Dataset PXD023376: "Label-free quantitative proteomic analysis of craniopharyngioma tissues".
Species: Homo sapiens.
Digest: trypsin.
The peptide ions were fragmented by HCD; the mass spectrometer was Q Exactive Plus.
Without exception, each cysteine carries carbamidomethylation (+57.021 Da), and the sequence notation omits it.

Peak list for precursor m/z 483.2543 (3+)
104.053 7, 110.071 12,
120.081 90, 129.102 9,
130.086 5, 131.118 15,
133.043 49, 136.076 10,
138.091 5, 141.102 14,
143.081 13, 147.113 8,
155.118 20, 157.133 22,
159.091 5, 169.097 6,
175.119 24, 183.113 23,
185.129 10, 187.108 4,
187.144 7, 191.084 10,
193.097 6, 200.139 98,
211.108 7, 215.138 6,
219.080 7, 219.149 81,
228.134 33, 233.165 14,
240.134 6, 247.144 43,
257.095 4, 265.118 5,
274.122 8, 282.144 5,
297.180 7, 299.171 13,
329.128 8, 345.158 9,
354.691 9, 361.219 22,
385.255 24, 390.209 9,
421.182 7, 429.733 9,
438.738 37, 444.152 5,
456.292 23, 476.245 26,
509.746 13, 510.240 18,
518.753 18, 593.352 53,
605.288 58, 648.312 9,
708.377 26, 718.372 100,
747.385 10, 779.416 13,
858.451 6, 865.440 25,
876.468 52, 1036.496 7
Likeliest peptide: NLALCPAN(deam)HAPLR
Confidence: almost certain, 99%
Close rivals: none
PTMs: deamidation on N8
Error: +0.6 ppm
Source protein: Catenin beta-1 (CTNNB1, P35222)
Observed mass: 1446.741 Da
Fragment assignments: a2 (200.139), y5 (593.352), y8 (876.468), Imm-C(cam) (133.043), y8^2+ (438.738), b2 (228.134), y6 (708.377), y1 (175.119), y3 (385.255), y4 (456.292), y9-17^2+ (510.240), y9^2+ (518.753), y7 (779.416), b3 (299.171), Imm-H (110.071), internal ALC (345.158), y7^2+ (390.209), y6^2+ (354.691), internal CPA (329.128), y5^2+ (297.180), internal PAN(deam)H (421.182), y9 (1036.496), b2-17 (211.108), b3-17 (282.144), internal CPAN(deam) (444.152)